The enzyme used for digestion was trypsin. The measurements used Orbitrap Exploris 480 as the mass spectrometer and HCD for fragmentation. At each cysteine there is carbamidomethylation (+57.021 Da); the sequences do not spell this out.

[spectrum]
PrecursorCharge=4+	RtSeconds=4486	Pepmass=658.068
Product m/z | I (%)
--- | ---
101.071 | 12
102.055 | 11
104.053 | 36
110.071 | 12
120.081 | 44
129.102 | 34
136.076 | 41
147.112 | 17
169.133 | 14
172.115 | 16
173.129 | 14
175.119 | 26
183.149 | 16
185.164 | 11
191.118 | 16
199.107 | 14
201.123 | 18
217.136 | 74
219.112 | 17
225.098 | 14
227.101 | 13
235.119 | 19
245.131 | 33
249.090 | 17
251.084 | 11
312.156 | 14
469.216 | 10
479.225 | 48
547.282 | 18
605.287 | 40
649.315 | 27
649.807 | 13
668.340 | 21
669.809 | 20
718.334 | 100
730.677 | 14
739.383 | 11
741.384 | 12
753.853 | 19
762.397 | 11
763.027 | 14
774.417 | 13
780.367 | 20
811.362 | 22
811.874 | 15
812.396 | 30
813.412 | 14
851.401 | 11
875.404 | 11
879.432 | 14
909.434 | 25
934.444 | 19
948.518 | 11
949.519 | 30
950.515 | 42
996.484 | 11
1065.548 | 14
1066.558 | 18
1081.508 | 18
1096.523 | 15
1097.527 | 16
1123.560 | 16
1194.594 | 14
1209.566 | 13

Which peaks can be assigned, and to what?
175.119 → y1 +R
547.282 → y4 +EKD
774.417 → y6 +NI
934.444 → y7 +C
1081.508 → y8 +F
1209.566 → y10 +GA
605.287 → y10(2+)
669.809 → y11(2+) +E
718.334 → y12(2+) +P
479.225 → y12(3+)
753.853 → y13(2+) +A
811.362 → y14(2+) +D
909.434 → y16(2+) +PV
245.131 → b2 +MI
1123.560 → b10
1194.594 → b11 +A
217.136 → a2
191.118 → internal AF-CO
199.107 → internal PE-CO
219.112 → internal AF
227.101 → internal PE
235.119 → internal PH
312.156 → internal PVD
469.216 → internal PHYA
102.055 → imm(E)
104.053 → imm(M)
110.071 → imm(H)
120.081 → imm(F)
136.076 → imm(Y)

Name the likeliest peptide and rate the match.
MIVPHYAPVDAPEGAFCNIEKDR
Confidence: confident, 99%